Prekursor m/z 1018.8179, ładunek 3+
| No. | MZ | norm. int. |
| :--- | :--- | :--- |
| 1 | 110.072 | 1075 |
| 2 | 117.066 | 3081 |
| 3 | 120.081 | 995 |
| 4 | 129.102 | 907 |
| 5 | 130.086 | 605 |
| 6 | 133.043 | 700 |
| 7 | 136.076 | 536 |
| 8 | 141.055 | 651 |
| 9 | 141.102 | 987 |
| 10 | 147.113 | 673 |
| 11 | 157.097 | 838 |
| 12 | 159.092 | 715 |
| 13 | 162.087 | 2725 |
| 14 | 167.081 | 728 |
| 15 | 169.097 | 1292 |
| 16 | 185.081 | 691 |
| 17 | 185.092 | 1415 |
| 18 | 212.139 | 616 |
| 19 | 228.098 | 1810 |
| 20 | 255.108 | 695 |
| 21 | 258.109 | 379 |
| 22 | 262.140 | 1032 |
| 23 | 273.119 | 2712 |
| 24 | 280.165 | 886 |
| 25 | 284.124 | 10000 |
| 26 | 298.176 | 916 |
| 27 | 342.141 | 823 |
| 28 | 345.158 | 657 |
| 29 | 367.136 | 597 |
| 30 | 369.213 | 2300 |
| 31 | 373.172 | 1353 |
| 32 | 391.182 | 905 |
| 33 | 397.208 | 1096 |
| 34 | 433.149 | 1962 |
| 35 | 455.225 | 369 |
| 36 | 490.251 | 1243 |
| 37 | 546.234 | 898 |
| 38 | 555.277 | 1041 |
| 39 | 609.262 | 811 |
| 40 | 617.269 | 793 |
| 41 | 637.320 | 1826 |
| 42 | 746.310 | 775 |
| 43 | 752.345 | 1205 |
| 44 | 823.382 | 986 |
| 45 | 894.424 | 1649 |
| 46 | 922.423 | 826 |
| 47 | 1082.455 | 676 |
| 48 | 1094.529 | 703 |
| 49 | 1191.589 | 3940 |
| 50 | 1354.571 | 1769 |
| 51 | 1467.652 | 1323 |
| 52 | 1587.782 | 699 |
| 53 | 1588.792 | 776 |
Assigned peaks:
y1	147.11
y2	262.14
y3	391.18
y4	490.25
y5	637.32
y6	752.35
y7	823.38
y8	894.42
y10	1094.53
y11	1191.59
y15	1587.78
b2	273.12
b3	433.15
b4	546.23
b5	617.27
b6	746.31
b11	1354.57
b12	1467.65
y1-H2O	129.10
y1-NH3	130.09
y3-H2O	373.17
b2-H2O	255.11
a1	117.07
int(PA-CO)	141.10
int(PS-CO)	157.10
int(PS-H2O)	167.08
int(PA)	169.10
int(PS)	185.09
int(AAD)	258.11
int(LPS-H2O)	280.17
int(PAD)	284.12
int(LPS)	298.18
int(C(cam)LA)	345.16
int(HDN)	367.14
int(PSIA)	369.21
int(IPAD)	397.21
int(PSIAAD)	555.28
immonium H	110.07
immonium F	120.08
immonium C(cam)	133.04
y15 isotope	1588.79
Matches:
1. (cam)-SQC(cam)LAEIEHDNIPADLPSIAADFVEDK 0.75

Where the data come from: Sample species: Rattus norvegicus. Proteolytic enzyme: trypsin.